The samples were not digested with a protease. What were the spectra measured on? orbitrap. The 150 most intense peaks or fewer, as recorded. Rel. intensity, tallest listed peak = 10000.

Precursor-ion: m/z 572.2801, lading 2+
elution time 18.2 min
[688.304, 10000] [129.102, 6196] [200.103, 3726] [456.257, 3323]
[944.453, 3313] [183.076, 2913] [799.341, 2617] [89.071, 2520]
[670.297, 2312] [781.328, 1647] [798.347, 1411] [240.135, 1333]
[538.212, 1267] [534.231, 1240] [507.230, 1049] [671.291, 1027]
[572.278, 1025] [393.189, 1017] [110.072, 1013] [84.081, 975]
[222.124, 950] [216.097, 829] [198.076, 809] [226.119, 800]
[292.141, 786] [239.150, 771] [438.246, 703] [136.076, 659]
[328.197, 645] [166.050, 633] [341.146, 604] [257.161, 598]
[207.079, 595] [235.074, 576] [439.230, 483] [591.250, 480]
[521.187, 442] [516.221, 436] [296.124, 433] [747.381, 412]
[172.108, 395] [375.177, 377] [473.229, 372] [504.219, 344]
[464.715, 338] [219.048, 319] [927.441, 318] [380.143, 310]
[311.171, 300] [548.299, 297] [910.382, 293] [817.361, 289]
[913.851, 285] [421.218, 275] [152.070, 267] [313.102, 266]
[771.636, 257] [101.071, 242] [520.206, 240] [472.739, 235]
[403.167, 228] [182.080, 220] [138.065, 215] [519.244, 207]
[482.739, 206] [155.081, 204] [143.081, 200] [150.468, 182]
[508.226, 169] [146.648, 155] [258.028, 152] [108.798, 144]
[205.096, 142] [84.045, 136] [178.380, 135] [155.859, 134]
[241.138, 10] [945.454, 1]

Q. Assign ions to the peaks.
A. 182.08 = y1 +Y; 296.12 = y2 +N; 534.23 = y4 +HT; 591.25 = y5 +G; 688.30 = y6 +P; 944.45 = y8 +KQ; 200.10 = b2 +AQ; 328.20 = b3 +K; 456.26 = b4 +Q; 747.38 = b7 +PGH; 380.14 = y3-NH3; 516.22 = y4-H2O; 670.30 = y6-H2O; 798.35 = y7-H2O; 799.34 = y7-NH3; 927.44 = y8-NH3; 183.08 = b2-NH3; 311.17 = b3-NH3; 438.25 = b4-H2O; 439.23 = b4-NH3; 473.23 = b9-NH3²⁺; 172.11 = a2; 572.28 = parent²⁺; 155.08 = int. PG; 216.10 = int. TN; 226.12 = int. QP; 257.16 = int. QK; 292.14 = int. PGH; 393.19 = int. PGHT; 507.23 = int. PGHTN; 84.05 = imm(Q-NH3); 84.08 = imm(K-NH3); 101.07 = imm(Q); 110.07 = imm(H); 136.08 = imm(Y); 945.45 = y8 13C

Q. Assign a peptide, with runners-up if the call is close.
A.
#1 AQKQPGHTNY (prob. 0.99)